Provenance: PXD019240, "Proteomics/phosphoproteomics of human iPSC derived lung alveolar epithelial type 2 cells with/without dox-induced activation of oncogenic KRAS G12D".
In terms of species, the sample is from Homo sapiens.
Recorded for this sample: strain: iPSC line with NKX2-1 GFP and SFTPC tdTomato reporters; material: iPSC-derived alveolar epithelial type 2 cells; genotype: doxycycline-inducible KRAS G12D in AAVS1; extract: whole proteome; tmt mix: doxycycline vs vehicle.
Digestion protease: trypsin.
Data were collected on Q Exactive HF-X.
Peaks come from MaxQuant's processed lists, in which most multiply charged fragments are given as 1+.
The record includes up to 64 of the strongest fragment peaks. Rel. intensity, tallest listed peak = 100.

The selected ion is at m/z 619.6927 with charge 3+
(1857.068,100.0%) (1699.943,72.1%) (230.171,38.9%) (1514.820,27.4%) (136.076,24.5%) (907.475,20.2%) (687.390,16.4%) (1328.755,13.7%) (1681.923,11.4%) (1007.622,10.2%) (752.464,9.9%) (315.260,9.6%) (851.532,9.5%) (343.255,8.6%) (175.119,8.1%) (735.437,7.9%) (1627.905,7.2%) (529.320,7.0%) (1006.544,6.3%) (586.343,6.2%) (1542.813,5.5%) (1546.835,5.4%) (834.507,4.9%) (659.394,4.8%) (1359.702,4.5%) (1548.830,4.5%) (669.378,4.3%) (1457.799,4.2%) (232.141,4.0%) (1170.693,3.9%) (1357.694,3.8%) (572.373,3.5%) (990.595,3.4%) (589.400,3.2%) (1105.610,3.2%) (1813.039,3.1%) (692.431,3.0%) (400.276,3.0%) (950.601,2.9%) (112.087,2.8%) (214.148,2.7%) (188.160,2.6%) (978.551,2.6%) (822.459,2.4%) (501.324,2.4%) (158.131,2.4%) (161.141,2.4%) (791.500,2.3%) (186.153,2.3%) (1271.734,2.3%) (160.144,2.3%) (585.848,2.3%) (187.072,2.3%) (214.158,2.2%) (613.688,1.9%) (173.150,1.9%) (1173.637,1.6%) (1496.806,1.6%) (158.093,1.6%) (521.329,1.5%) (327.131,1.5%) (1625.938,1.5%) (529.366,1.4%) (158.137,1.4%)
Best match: (tmt)-IGEGTYGVVYK(tmt)GR - confident
Elemental formula: C79[13C]8H139N19[15N]2O23
Theoretical neutral mass: 1856.0562 Da
Bond coverage: 12 of 12
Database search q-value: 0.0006
Source protein: Cyclin-dependent kinase 1 (CDK1, P06493)
Protein positions: 10-22
Organism: Homo sapiens
Precursor neutral mass: 1856.056 Da
Order not fixed by the main ion series: none
Peak annotations:
- y1, 175.12
- y2, 232.14
- y3, 589.40
- y4, 752.46
- y5, 851.53
- y6, 950.60
- y7, 1007.62
- y8, 1170.69
- y8^2, 585.85
- y9, 1271.73
- y10, 1328.76
- y11, 1457.80
- y12, 1514.82
- b1, 343.26
- b2, 400.28
- b3, 529.32
- b4, 586.34
- b5, 687.39
- b7, 907.48
- b8, 1006.54
- b9, 1105.61
- b11, 1625.94
- y1-NH3, 158.09
- y3-NH3, 572.37
- y4-NH3, 735.44
- y5-NH3, 834.51
- y7-NH3, 990.60
- y12-H2O, 1496.81
- b5-H2O, 669.38
- a1, 315.26
- a3, 501.32
- a5, 659.39
- a8, 978.55
- precursor-H2O^3, 613.69
- precursor, 1857.07
- int. GE, 187.07
- int. YK(tmt), 521.33
- R-NH3 immonium, 112.09
- Y immonium, 136.08
- whole tag, 230.17